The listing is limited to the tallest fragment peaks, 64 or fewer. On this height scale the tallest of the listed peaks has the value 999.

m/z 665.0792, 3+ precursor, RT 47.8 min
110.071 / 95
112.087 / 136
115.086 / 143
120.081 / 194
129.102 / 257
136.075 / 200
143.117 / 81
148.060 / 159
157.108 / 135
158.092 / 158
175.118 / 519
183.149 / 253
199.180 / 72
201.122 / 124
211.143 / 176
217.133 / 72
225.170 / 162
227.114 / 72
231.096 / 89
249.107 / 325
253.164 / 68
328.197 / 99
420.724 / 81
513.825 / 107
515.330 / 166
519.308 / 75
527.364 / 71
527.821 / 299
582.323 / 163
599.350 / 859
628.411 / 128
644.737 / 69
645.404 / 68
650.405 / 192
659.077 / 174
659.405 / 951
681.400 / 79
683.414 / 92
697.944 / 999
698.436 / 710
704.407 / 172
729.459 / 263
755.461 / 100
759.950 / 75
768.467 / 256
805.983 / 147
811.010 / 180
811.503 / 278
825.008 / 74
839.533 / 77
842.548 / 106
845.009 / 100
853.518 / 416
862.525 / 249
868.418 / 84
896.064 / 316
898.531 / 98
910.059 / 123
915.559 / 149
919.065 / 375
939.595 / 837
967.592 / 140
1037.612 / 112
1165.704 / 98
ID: RLLTDVLSRPLTLGLGLR
Probability correct: 0.99
Molecular formula: C89H161N27O24
Mass error: -2.5 ppm
Peaks accounted for:
imm R-NH3: 112.087
y1-H2O+: 157.108
y1-NH3+: 158.092
y1+: 175.118
int(PL-CO): 183.149
int(LS): 201.122
int(PL): 211.143
b2-NH3+: 253.164
y3-NH3+: 328.197
y5+: 515.330
b9-NH3++: 519.308
b9++: 527.821
b5-NH3+: 582.323
b5+: 599.350
y6+: 628.411
parent-H2O+++: 659.077
parent-NH3+++: 659.405
b12++: 683.414
y13++: 697.944
y7+: 729.459
y14++: 755.461
b14-NH3++: 759.950
b14++: 768.467
y15++: 805.983
b7+: 811.503
b15++: 825.008
y8+: 842.548
b16-NH3++: 845.009
b16++: 853.518
y16++: 862.525
b8+: 898.531
b17++: 910.059
y17++: 919.065
y9+: 939.595
b9-NH3+: 1037.612
y11-NH3+: 1165.704

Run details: Sample details: run type: standard. These are HCD spectra. Material: synthetic peptides.